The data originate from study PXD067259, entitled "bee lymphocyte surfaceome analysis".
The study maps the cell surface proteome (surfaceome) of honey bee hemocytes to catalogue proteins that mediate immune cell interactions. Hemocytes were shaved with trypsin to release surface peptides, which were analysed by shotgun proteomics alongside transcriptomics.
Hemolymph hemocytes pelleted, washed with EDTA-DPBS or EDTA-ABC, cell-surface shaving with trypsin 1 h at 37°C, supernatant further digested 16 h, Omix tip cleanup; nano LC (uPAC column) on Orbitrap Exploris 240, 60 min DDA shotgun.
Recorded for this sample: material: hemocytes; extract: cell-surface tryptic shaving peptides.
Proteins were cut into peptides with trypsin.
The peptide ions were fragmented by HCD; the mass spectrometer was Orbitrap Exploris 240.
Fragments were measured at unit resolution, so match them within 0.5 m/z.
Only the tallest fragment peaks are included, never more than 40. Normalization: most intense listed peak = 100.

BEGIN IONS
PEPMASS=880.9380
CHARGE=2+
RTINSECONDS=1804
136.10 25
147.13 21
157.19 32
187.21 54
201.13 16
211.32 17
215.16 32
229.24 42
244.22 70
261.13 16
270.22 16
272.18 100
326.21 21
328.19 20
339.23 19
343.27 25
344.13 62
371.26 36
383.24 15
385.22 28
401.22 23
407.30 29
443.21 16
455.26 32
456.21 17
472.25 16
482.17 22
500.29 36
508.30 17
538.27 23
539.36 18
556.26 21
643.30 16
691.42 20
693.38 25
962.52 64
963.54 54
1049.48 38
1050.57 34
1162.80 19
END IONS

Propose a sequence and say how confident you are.
GVDVEVLSPGDGQTYPK
Assignment confidence: secure
Alternatives: none

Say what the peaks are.
147.13: y1
407.30: y3
508.30: y4
693.38: y6
962.52: y9
1049.48: y10
1162.80: y11
157.19: b2
272.18: b3
371.26: b4
500.29: b5
343.27: a4
472.25: a5
244.22: y2 or a3
482.17: b5-H2O or y9++
136.10: immonium Y

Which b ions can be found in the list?
b2, b3, b4 and b5.

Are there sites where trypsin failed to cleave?
Count: 0.